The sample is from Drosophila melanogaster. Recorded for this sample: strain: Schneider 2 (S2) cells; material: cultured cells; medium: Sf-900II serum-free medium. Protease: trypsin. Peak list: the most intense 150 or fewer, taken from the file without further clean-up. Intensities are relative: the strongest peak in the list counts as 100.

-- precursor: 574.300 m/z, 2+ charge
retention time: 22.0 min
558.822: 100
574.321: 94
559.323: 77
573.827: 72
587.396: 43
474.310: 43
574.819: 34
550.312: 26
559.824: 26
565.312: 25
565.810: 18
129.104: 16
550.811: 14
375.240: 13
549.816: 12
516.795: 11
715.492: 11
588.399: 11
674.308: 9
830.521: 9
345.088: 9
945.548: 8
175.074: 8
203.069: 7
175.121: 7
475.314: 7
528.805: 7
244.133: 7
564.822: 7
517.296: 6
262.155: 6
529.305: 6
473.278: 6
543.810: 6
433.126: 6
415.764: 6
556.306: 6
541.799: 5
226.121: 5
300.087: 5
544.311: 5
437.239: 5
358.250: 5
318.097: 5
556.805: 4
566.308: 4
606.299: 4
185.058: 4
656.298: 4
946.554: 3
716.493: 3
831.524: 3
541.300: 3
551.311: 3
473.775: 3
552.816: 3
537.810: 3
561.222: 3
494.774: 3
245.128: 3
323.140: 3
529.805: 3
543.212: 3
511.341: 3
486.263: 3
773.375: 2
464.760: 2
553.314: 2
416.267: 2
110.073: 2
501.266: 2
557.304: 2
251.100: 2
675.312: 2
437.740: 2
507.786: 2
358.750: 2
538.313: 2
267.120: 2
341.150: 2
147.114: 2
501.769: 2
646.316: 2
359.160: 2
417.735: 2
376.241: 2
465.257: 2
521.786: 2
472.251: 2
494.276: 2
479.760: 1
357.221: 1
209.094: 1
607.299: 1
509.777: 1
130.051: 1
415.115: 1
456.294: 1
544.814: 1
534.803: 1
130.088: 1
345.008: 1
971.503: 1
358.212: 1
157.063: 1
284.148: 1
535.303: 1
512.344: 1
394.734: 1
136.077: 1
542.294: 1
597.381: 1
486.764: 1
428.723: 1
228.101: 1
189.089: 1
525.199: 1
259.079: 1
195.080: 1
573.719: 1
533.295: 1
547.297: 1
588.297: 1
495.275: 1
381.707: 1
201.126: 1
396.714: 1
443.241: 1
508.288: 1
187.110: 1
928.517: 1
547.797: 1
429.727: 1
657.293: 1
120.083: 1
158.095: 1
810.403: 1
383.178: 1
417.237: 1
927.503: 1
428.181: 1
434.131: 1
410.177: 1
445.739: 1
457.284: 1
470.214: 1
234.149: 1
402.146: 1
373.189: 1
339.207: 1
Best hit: DSDDKIVLSR [0.99]
Mods: none; Chemical formula: C47H82N14O19; Explained intensity: 30%; Neutral mass: 1146.585 Da; Residues whose order the peaks leave open: none
Ion assignments: 158.095 [y1-NH3] | 175.074 [a2] | 175.121 [y1] | 185.058 [b2-H2O] | 201.126 [int(LS)] | 203.069 [b2] | 244.133 [int(DK)] | 245.128 [y2-NH3] | 262.155 [y2] | 300.087 [b3-H2O] | 318.097 [b3] | 358.212 [y3-NH3] | 358.250 [y6 2+] | 358.750 [y6 2+ iso1] | 359.160 [int(DDK)] | 375.240 [y3] | 376.241 [y3 iso1] | 415.115 [b4-H2O] | 415.764 [y7 2+] | 416.267 [y7 2+ iso1] | 433.126 [b4] | 434.131 [b4 iso1] | 456.294 [y4-H2O] | 457.284 [y4-NH3] | 464.760 [y8-NH3 2+] | 465.257 [y8-NH3 2+ iso1] | 473.278 [y8 2+] | 473.775 [y8 2+ iso1] | 474.310 [y4] | 475.314 [y4 iso1] | 507.786 [y9-H2O 2+] | 508.288 [y9-H2O 2+ iso1] | 516.795 [y9 2+] | 517.296 [y9 2+ iso1] | 543.212 [b5-H2O] | 561.222 [b5] | 587.396 [y5] | 588.399 [y5 iso1] | 646.316 [a6] | 656.298 [b6-H2O] | 674.308 [b6] | 675.312 [b6 iso1] | 715.492 [y6] | 716.493 [y6 iso1] | 773.375 [b7] | 830.521 [y7] | 831.524 [y7 iso1] | 928.517 [y8-NH3] | 945.548 [y8] | 946.554 [y8 iso1]